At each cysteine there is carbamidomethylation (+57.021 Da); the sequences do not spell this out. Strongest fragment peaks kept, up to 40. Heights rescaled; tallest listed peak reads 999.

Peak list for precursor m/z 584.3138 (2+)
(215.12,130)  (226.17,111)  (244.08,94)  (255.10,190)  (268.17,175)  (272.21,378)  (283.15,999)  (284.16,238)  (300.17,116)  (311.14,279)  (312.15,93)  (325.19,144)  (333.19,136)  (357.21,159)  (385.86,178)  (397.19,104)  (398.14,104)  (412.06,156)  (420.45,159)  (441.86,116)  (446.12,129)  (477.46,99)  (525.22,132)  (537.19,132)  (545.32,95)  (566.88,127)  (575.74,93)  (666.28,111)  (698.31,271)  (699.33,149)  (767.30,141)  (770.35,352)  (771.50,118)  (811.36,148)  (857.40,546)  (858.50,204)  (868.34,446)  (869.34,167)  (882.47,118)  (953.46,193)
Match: YFSPQVLWK
Reliability: high, 99%
Elemental formula: C59H82N12O13
Error: +0.5 ppm
Bonds covered: 5 of 8
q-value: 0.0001
Protein match: Putative sugar kinase YoaC (yoaC, O34861)
Residues: 49-57
Organism: Bacillus subtilis
Observed mass: 1166.613 Da
Stretches of unproven order: Y1-F2, P4-Q5, W8-K9
Labelled peaks:
(215.12,130)[n/a]  (226.17,111)[n/a]  (244.08,94)[n/a]  (255.10,190)[n/a]  (268.17,175)[n/a]  (272.21,378)[n/a]  (283.15,999)[a2]  (284.16,238)[n/a]  (300.17,116)[n/a]  (311.14,279)[b2]  (312.15,93)[n/a]  (325.19,144)[n/a]  (333.19,136)[y2]  (357.21,159)[n/a]  (385.86,178)[y6(2+)]  (397.19,104)[n/a]  (398.14,104)[n/a]  (412.06,156)[n/a]  (420.45,159)[n/a]  (441.86,116)[n/a]  (446.12,129)[y3]  (477.46,99)[n/a]  (525.22,132)[n/a]  (537.19,132)[n/a]  (545.32,95)[y4]  (566.88,127)[n/a]  (575.74,93)[n/a]  (666.28,111)[n/a]  (698.31,271)[n/a]  (699.33,149)[n/a]  (767.30,141)[n/a]  (770.35,352)[y6]  (771.50,118)[y6 iso1]  (811.36,148)[n/a]  (857.40,546)[y7]  (858.50,204)[y7 iso1]  (868.34,446)[n/a]  (869.34,167)[n/a]  (882.47,118)[n/a]  (953.46,193)[n/a]

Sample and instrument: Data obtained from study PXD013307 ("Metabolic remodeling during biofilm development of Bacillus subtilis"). Source species: Bacillus subtilis subsp. subtilis NCIB 3610 = ATCC 6051 = DSM 10. The sample: strain: NCIB 3610; material: pellicle biofilm cells; time: 28 h. The digest was prepared with trypsin. Frag. method: HCD. Fragments were measured at unit resolution, so match them within 0.5 m/z.